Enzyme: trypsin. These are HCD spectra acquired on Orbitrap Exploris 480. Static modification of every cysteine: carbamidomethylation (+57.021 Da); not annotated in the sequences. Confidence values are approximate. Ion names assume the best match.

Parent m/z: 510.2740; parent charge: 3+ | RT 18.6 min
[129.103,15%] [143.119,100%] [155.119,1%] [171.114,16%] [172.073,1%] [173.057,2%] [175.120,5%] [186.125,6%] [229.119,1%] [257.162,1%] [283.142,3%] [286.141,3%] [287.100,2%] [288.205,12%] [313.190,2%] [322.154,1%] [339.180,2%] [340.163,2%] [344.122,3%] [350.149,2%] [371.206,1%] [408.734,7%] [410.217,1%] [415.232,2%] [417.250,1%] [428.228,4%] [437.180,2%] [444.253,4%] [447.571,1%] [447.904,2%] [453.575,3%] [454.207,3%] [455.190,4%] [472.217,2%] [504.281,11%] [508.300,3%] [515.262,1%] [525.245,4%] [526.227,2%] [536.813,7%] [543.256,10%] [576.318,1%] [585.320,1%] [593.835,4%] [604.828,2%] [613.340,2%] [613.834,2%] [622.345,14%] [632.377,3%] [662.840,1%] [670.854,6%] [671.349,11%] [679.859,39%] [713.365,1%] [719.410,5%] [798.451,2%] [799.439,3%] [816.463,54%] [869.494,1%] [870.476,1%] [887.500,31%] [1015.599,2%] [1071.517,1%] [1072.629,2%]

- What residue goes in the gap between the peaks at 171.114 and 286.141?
  The two peaks differ by 115.027; this matches aspartate (D), residue mass 115.027.

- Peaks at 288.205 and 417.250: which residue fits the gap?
  Gap 129.045: glutamate (E), residue mass 129.043.

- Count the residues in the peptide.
  It contains 15 residues.

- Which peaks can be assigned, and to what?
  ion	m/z
y_1 +R	175.120
y_2 +L	288.205
y_3 +E	417.250
y_4 +S	504.281
y_5 +K	632.377
y_6 +S	719.410
y_7 +P	816.463
y_7++	408.734
y_8 +A	887.500
y_8++	444.253
y_9 +K	1015.599
y_9++	508.300
y_10++ +G	536.813
y_11++ +N	593.835
y_12++ +G	622.345
y_12+++	415.232
y_13++ +D	679.859
y_13+++	453.575
b_2 +GI	171.114
b_3 +D	286.141
b_8	713.365
y_7-H2O	798.451
y_7-NH3	799.439
y_8-H2O	869.494
y_8-NH3	870.476
y_11-NH3++	585.320
y_12-H2O++	613.340
y_12-NH3++	613.834
y_13-H2O++	670.854
y_13-NH3++	671.349
a_2	143.119
GN internal	172.073
DG internal	173.057
GK internal	186.125
ID internal	229.119
GKA internal	257.162
DGN internal	287.100
PSK internal	313.190
DGNG internal	344.122
NGKA internal	371.206

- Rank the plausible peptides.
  {"GIDGNGKAPSKSELR": "99%"}